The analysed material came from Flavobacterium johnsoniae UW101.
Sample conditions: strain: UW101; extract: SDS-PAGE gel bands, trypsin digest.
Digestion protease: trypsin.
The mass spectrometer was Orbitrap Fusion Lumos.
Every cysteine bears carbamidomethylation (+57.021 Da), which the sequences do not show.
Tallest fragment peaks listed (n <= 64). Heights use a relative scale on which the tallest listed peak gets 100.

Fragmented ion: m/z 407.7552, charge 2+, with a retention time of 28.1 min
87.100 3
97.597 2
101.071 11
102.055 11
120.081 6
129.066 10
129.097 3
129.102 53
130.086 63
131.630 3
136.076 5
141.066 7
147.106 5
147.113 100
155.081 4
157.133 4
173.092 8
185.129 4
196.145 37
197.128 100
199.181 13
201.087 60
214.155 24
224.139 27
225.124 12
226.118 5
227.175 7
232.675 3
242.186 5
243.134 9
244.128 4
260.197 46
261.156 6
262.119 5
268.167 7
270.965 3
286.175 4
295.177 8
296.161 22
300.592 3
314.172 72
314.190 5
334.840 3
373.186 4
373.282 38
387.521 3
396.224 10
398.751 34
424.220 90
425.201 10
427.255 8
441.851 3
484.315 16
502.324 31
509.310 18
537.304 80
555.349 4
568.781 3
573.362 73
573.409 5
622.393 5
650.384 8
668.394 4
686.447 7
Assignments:
147.113  y1 +K
260.197  y2 +I
373.282  y3 +L
502.324  y4 +E
573.362  y5 +A
686.447  y6 +L
668.394  b6
129.102  y1-H2O
130.086  y1-NH3
242.186  y2-H2O
484.315  y4-H2O
555.349  y5-H2O
224.139  b2-H2O
225.124  b2-NH3
295.177  b3-H2O
296.161  b3-NH3
424.220  b4-H2O
425.201  b4-NH3
537.304  b5-H2O
650.384  b6-H2O
101.071  a1
214.155  a2
398.751  p-H2O²⁺
157.133  LA-CO internal
173.092  AE-CO internal
185.129  LA internal
199.181  LI-CO internal
201.087  AE internal
227.175  LI internal
243.134  EL internal
314.172  LAE internal
427.255  LAEL internal
102.055  imm(E)
First choice: QLAELIK
Probability correct: 0.35
Alternative assignments: QLAEILK (prob. 0.30); QIAELLK (prob. 0.30)
The I/L forms fit the peaks equally well.